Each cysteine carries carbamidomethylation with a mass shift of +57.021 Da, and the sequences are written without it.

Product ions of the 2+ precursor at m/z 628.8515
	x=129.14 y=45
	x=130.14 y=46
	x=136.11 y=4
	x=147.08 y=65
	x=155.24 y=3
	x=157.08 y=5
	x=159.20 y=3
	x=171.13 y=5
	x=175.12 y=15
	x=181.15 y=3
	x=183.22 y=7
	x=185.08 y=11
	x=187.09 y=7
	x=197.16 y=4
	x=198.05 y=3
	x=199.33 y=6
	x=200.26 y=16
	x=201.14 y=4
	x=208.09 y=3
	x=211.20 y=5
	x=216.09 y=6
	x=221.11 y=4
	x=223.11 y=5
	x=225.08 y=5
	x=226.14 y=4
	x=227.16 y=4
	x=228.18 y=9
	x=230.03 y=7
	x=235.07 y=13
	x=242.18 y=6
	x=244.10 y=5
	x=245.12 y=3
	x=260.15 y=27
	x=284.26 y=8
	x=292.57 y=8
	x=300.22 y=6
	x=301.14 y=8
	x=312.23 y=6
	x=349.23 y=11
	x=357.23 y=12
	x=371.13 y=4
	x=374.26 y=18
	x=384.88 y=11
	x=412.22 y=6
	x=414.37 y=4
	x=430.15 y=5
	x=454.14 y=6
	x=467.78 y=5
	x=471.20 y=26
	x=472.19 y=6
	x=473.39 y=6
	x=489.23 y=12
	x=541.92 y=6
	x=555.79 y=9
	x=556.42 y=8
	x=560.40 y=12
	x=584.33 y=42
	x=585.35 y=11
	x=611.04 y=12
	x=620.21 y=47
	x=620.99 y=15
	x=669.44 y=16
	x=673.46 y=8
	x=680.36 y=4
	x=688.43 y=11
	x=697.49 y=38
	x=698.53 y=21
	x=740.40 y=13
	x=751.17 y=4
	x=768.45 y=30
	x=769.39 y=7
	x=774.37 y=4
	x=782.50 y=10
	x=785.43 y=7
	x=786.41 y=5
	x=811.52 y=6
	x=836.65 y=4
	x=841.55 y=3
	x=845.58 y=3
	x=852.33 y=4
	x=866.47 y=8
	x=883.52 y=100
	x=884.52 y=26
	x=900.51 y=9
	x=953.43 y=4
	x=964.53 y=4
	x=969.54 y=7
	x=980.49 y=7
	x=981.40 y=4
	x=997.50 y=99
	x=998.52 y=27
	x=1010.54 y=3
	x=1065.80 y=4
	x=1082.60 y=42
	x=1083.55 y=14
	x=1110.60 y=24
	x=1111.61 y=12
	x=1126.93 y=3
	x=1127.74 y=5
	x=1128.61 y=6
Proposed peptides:
  RANEILADNLK - 99%
Modified residues: none | Chemical formula: C53H93N17O18 | Calculated mass: 1255.6884 Da | Explained intensity: 70% | Bond coverage: 8 of 10 | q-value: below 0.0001 | From protein: Phosphoglucomutase, alpha-D-glucose phosphate-specific (pgm, A0QUA6) | Protein positions: 177-187 | Protein's organism: Mycolicibacterium smegmatis | Order not fixed by the main ion series: R1-A2, N3-E4
Peak annotations: {"a(1)": 129.14, "y(1)-NH3": 130.14, "y(1)": 147.08, "a(2)": 200.26, "b(2)-NH3": 211.20, "b(2)": 228.18, "y(2)-H2O": 242.18, "y(2)": 260.15, "b(6)(2+)": 349.23, "y(3)-NH3": 357.23, "y(3)": 374.26, "b(7)(2+) or y(7)-H2O(2+)": 384.88, "b(4)-NH3": 454.14, "b(4)": 471.20, "y(4)": 489.23, "b(10)(2+)": 555.79, "y(5)": 560.40, "b(5)": 584.33, "b(5) iso1": 585.35, "prec-H2O(2+)": 620.21, "a(6)": 669.44, "y(6)": 673.46, "b(6)-NH3": 680.36, "b(6)": 697.49, "b(6) iso1": 698.53, "b(7)": 768.45, "b(8)-NH3": 866.47, "b(8)": 883.52, "b(8) iso1": 884.52, "a(9)": 969.54, "b(9)-NH3": 980.49, "b(9)-NH3 iso1": 981.40, "b(9)": 997.50, "b(9) iso1": 998.52, "a(10) or y(10)-H2O": 1082.60, "b(10)": 1110.60, "b(10) iso1": 1111.61}

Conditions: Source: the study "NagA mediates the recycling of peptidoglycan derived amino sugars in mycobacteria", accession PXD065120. The sample originates from Mycolicibacterium smegmatis. Sample conditions: material: whole cells; medium: Middlebrook 7H9; time: mid-exponential phase (OD600 0.8); genotype: wild type. Cleaved with trypsin. Acquisition was done on Orbitrap Fusion. Fragment masses are of low resolution, good to about 0.5 m/z.